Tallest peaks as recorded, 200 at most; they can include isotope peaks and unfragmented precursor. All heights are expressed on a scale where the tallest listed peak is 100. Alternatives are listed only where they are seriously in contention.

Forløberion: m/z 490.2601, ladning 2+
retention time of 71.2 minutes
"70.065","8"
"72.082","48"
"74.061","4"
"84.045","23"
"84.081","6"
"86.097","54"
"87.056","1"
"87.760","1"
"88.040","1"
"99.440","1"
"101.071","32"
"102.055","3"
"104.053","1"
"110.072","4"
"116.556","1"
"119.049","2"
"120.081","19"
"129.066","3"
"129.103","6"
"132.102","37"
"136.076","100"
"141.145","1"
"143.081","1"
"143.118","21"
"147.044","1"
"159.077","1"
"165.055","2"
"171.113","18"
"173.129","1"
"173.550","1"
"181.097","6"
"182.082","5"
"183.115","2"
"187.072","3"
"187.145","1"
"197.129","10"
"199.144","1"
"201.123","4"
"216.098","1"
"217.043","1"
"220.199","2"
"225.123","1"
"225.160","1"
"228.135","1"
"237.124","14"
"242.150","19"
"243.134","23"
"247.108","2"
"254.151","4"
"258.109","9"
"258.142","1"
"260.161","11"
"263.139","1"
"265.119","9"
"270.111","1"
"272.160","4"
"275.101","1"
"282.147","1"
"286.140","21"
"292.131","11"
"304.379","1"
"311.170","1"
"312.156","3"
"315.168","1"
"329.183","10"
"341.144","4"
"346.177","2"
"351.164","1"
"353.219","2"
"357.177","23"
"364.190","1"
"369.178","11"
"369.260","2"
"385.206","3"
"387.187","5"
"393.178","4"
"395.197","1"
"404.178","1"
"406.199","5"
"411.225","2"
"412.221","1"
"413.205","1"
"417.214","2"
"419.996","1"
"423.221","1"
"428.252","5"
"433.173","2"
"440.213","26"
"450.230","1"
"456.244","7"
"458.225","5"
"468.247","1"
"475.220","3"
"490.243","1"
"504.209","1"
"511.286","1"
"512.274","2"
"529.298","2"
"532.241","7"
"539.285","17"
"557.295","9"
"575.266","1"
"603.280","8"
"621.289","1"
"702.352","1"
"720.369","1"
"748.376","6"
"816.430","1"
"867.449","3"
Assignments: 132.102: y1 +L | 260.161: y2 +Q | 423.221: y3 +Y | 171.113: b2 +VA | 286.140: b3 +D | 357.177: b4 +A | 456.244: b5 +V | 557.295: b6 +T | 242.150: y2-18 | 243.134: y2-17 | 406.199: y3-17 | 539.285: b6-18 | 702.352: b7-18 | 143.118: a2 | 258.142: a3 | 329.183: a4 | 428.252: a5 | 529.298: a6 | 159.077: int AD-28 | 173.129: int VT-28 | 183.115: int VT-18 | 187.072: int AD | 201.123: int VT | 237.124: int TY-28 | 247.108: int TY-18 | 254.151: int AVT-18 | 258.109: int ADA | 265.119: int TY | 272.160: int AVT | 292.131: int YQ | 346.177: int VTY-18 | 364.190: int VTY | 387.187: int DAVT | 393.178: int TYQ | 72.082: imm. V | 74.061: imm. T | 84.045: imm. Q-17 | 86.097: imm. L/I | 88.040: imm. D | 101.071: imm. Q | 136.076: imm. Y
Candidate: VADAVTYQL
Estimated probability: 0.99
Close rivals: none close
Modified residues: none
Calculated mass: 978.5022 Da
Precursor mass error: +3.5 ppm
Intensity explained: 74%
Bonds covered: 7 of 8
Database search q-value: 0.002
Protein match: Proteasome subunit beta type-6 (PSMB6, P28072)
Taxon: Homo sapiens
Observed mass: 978.506 Da

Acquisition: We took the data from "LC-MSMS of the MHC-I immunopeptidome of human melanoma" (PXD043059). The analysed material came from Homo sapiens. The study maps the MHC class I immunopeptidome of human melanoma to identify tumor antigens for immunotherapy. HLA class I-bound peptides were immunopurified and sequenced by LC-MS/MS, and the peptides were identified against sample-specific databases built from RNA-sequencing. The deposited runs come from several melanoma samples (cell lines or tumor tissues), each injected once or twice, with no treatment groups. Recorded for this sample: extract: MHC class I immunoprecipitated peptides. These peptides were analyzed without prior protease digestion. What were the spectra measured on? orbitrap.